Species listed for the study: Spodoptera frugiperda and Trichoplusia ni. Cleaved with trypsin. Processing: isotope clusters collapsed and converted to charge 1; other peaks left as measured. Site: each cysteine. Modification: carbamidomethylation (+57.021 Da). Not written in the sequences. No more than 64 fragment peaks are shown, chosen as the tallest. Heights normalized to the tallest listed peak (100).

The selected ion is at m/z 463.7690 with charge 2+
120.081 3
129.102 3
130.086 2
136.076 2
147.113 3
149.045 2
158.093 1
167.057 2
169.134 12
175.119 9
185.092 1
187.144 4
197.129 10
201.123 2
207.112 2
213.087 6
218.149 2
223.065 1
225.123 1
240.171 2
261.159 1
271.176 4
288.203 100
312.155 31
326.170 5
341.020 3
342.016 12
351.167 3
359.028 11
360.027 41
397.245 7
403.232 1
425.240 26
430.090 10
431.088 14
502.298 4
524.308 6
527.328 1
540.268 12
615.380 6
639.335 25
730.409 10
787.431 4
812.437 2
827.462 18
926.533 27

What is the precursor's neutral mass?
From (m/z − 1.00728) × 2 we get 925.523 Da.

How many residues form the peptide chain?
8 residues in total.

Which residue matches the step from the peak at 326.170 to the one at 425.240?
A residue mass of 99.068, that of valine (V), matches the observed gap of 99.070.

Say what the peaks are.
175.119,y1 +R
288.203,y2 +L
403.232,y3 +D
502.298,y4 +V
730.409,y6 +EV
197.129,b2 +PV
326.170,b3 +E
425.240,b4 +V
524.308,b5 +V
639.335,b6 +D
158.093,y1-17
271.176,y2-17
169.134,a2
397.245,a4
926.533,precursor

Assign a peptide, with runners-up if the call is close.
1) PVEVVDLR (prob. 99%)

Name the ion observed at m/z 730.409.
The signal at m/z 730.409 is annotated y6: the last 6 residues (EVVDLR), charge 1+.

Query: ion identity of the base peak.
m/z: 288.203 | Ion: y2 | Description: the last 2 residues (LR), charge 1+

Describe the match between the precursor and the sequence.
Calculated m/z 463.7689 implies an error of +0.2 ppm.